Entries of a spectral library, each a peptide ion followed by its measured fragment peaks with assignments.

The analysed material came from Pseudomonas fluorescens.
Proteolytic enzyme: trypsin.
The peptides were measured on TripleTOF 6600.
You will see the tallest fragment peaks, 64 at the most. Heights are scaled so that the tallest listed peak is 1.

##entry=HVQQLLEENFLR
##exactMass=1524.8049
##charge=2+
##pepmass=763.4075
#Ion m/z  rel_int  Ion
85.011  0.02
86.096  0.02  immonium L/I
92.017  0.04
110.071  0.03  immonium H
175.119  0.01  y(1)
176.020  0.03
185.151  0.01
209.139  0.02  a(2)
210.025  0.02
237.135  0.03  b(2)
242.983  0.08
243.131  0.01
284.006  0.03
328.016  0.05
329.002  0.01
347.184  0.01  b(3)-18
436.000  0.13
541.252  0.01
551.262  0.01
558.265  0.03
639.307  0.02
657.341  0.02
663.352  0.01
678.361  0.01  y(5)
720.414  0.01
740.356  0.02
755.386  0.01
758.347  0.01
761.552  0.01
765.045  0.07
779.377  0.01
799.459  0.03
807.399  0.02  y(6)
839.506  0.03
871.401  0.13
878.437  0.02
886.448  0.02
913.515  0.03
920.485  0.04  y(7)
936.392  0.01
970.465  0.10
1033.558  0.02  y(8)
1083.557  0.03
1161.628  0.04  y(9)
1197.594  0.04
1270.620  0.01
1271.642  0.02
1272.662  0.02  y(10)-17
1289.680  0.28  y(10)
1325.638  0.01
1388.747  0.05  y(11)
1406.758  0.01
1525.810  1.00  precursor
1528.769  0.26
Probability: 99%